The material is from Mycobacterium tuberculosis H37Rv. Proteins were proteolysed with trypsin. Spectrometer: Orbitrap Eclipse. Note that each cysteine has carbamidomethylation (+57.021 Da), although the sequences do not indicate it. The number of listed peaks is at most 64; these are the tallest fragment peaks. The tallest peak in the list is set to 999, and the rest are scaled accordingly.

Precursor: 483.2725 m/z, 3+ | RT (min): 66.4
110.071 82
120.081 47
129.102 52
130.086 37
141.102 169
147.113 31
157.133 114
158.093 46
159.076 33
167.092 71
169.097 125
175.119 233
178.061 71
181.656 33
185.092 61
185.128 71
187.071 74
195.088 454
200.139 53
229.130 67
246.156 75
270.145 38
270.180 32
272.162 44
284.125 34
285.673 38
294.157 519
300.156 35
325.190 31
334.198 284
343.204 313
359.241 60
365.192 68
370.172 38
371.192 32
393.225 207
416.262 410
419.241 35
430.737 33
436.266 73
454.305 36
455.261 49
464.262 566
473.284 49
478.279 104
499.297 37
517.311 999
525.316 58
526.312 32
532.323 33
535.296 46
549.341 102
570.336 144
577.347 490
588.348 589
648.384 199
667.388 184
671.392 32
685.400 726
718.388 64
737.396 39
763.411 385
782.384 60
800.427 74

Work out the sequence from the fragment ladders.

Precursor record: m/z 483.2725 | charge 3+ | neutral mass 1446.796 Da.

y ions, from the C-terminus, starting at water plus a proton (19.018):
y1 175.119: +156.101 = R
y2 246.156: +71.037 = A
y3 359.241: +113.085 = L/I
y4 416.262: +57.021 = G
y5 517.311: +101.049 = T
y6 588.348: +71.037 = A
y7 685.400: +97.052 = P
y8 800.427: +115.027 = D
From the last y ion up to MH+: 647.38 = a stretch of undetermined residues

For the b series, read from the N-terminus and start from a proton (1.007):
b2 195.088: +194.081 = a gap (could be G + H, in either order)
b3 294.157: +99.069 = V
b4 393.225: +99.068 = V
b5 464.262: +71.037 = A
b6 577.347: +113.085 = L/I
b7 648.384: +71.037 = A
b8 763.411: +115.027 = D

Putting the steps together: <gap 194.081>VVALADPATGLAR. This is not a full sequence. L stands for leucine or isoleucine, which have the same mass.

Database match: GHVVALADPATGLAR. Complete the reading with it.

194.081 Da is GH, whose residues add up to 194.080.
Calculated mass 1446.794 Da; observed 1446.796 Da.

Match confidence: 99%
Identified fragments: 175.12 [y1], 246.16 [y2], 359.24 [y3], 416.26 [y4], 517.31 [y5], 588.35 [y6], 685.40 [y7], 343.20 [y7++], 800.43 [y8], 195.09 [b2], 294.16 [b3], 393.23 [b4], 464.26 [b5], 577.35 [b6], 648.38 [b7], 763.41 [b8], 430.74 [b9++], 158.09 [y1-NH3], 229.13 [y2-NH3], 499.30 [y5-H2O], 570.34 [y6-H2O], 285.67 [y6-H2O++], 667.39 [y7-H2O], 334.20 [y7-H2O++], 167.09 [a2], 436.27 [a5], 141.10 [internal-PA-CO], 157.13 [internal-AL-CO], 159.08 [internal-TG], 169.10 [internal-PA], 185.13 [internal-AL], 187.07 [internal-AD], 270.15 [internal-PAT], 270.18 [internal-VVA], 272.16 [internal-TGL], 284.13 [internal-ADP], 300.16 [internal-LAD], 371.19 [internal-ALAD], 110.07 [Imm-H]